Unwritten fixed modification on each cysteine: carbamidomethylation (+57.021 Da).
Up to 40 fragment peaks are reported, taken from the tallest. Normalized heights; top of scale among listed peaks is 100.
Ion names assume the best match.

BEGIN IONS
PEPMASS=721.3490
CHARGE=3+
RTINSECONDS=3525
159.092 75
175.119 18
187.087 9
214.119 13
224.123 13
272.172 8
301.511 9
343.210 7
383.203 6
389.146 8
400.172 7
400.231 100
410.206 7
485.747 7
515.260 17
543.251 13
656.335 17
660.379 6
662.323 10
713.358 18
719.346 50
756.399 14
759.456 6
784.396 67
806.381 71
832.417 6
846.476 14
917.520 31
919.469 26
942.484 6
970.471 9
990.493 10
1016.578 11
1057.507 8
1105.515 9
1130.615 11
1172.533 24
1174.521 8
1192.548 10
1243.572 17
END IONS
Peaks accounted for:
y1	175.119
y3	343.210
y4	400.231
y5	515.260
y6	662.323
y7	719.346
y8	806.381
y9	919.469
y10	990.493
y11	1105.515
y12	1192.548
b5	543.251
b6	656.335
b7	713.358
b8	784.396
b9	970.471
b9^2	485.747
b10	1057.507
b11	1172.533
b12	1243.572
y4-17	383.203
a8	756.399
a9	942.484
internal WSD	389.146
immonium W	159.092
Candidates: {"DREAALGAWSDALSGFDGPAR": "99%"}
Formula: C93H140N28O32
Theoretical neutral mass: 2161.0188 Da
Error: +2.9 ppm
Backbone bonds with an ion: 15 of 20
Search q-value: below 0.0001
Order not shown by the fragments: D1-A5, P19-A20

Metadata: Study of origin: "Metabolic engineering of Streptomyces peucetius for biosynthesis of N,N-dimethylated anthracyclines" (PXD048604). The specimen is from Streptomyces peucetius subsp. caesius. Protease for the digest: trypsin. Run on Q Exactive HF, fragmented with HCD.